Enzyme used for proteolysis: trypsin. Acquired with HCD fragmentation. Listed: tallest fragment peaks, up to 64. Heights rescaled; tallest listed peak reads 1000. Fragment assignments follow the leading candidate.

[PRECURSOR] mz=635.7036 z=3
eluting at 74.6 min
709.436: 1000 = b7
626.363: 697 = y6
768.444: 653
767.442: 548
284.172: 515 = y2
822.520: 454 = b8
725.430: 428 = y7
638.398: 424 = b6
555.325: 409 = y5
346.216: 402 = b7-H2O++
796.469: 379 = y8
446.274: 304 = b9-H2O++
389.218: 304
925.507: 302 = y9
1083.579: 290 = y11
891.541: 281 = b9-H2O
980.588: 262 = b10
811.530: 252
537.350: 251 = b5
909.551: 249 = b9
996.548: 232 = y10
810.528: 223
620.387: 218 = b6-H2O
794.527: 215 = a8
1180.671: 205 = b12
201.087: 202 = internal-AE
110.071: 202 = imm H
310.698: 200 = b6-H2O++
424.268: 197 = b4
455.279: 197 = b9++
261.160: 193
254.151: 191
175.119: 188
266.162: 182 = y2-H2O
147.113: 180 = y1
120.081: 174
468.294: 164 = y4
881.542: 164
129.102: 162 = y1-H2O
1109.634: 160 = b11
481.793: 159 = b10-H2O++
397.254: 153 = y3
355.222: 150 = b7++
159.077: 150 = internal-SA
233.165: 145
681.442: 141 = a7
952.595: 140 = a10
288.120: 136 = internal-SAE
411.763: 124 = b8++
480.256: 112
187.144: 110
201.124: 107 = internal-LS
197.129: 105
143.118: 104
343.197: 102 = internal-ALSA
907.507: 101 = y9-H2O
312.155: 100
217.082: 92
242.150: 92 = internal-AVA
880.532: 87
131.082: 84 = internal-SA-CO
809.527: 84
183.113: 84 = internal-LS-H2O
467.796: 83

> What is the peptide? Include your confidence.
RGPLLTALSAEAVASALHK (prob. 99%)

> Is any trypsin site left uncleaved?
Missed after R1; count 1.

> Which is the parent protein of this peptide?
Centrosome-associated protein CEP250 (CEP250, Q9BV73), residues 1229 to 1247.

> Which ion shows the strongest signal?
It is b7 at m/z 709.436: the first 7 residues (RGPLLTA), charge 1+.

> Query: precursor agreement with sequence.
Using the theoretical m/z of 635.7021, one obtains an error of +2.4 ppm.